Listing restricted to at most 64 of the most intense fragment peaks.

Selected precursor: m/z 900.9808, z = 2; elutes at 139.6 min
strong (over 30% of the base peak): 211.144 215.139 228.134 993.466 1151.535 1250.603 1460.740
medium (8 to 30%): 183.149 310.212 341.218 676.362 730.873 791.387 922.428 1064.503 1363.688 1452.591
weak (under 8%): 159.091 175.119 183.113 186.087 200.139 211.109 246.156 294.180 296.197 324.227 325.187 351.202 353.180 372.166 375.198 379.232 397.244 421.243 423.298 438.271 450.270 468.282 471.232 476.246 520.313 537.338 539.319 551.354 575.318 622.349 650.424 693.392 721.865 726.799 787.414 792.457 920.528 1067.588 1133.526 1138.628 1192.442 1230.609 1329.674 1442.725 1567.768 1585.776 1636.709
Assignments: 1460.74 -> y14, 228.13 -> b2, 1151.54 -> y11, 1250.60 -> y12, 993.47 -> y9, 211.14 -> int. IP, 183.15 -> int. IP-CO, 1064.50 -> y10, 730.87 -> y14++, 922.43 -> y8, 310.21 -> int. PIV, 676.36 -> y6, 791.39 -> y7, 1363.69 -> y13, 341.22 -> b3, 211.11 -> b2-NH3, 246.16 -> y2, 397.24 -> int. PIVS, 438.27 -> b4, 650.42 -> b6, 200.14 -> a2, 787.41 -> y15++, 476.25 -> y4, 468.28 -> int. PIVSA, 539.32 -> int. PIVSAA, 175.12 -> y1, 421.24 -> b4-NH3, 423.30 -> int. IPIV, 1133.53 -> y11-H2O, 575.32 -> y5, 325.19 -> int. NIP, 551.35 -> b5, 324.23 -> int. IPI, 1442.73 -> y14-H2O, 721.87 -> y14-H2O++, 375.20 -> y3
Leading candidate: LNIPIVSAAMDTVTEAR - 99%
Modified residues: none
Molecular formula: C77H133N21O26S
Precursor error: +1.1 ppm
Share of listed intensity explained: 83%
Backbone bonds with an ion: 15 of 16
Protein's organism: Aquifex aeolicus
Neutral mass: 1799.947 Da
Order taken from the database: L1-N2
Probable co-eluting peptide: LFDGSYHEVDSSDIAFQVAGSLAFK [z=3] - 294.18 -> y2, 693.39 -> y7, 792.46 -> y8, 1067.59 -> y10, 1138.63 -> y11, 1452.59 -> b13, 1636.71 -> b15

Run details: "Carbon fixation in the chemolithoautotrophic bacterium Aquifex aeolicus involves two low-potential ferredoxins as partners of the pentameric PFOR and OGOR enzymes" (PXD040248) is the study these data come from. Sample: Aquifex aeolicus. The sample was digested using trypsin. Spectra from Q Exactive, fragmentation method HCD.